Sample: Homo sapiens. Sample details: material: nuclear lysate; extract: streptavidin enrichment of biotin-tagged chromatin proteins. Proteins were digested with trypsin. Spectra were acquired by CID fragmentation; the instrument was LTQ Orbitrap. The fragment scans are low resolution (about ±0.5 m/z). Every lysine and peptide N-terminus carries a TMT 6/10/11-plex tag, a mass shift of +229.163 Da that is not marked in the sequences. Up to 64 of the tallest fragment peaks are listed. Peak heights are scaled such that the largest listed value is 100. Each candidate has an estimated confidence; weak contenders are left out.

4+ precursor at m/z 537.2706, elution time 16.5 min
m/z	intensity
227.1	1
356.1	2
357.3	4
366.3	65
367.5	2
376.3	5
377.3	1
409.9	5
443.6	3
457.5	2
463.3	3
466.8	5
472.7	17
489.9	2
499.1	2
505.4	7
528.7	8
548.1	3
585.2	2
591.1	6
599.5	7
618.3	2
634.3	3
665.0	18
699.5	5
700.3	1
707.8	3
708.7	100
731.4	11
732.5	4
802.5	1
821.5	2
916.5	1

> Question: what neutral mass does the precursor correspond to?
It is 2145.053 Da, since (m/z − 1.00728) × 4 gives that value.

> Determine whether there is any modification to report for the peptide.
No modification to report.

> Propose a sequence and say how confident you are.
RFGEYNSNMSPEEK (confidence 99%)

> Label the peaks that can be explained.
366.3  y4^2
376.3  y1
377.3  y1 iso1
409.9  y5^2
599.5  b8^2
634.3  y3
665.0  b9^2
699.5  b10-18^2
708.7  b10^2
731.4  y4
732.5  y4 iso1
821.5  b12^2

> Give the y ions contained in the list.
y1, y3, y4 and y5.

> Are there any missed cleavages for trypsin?
1, on the C-terminal side of R1.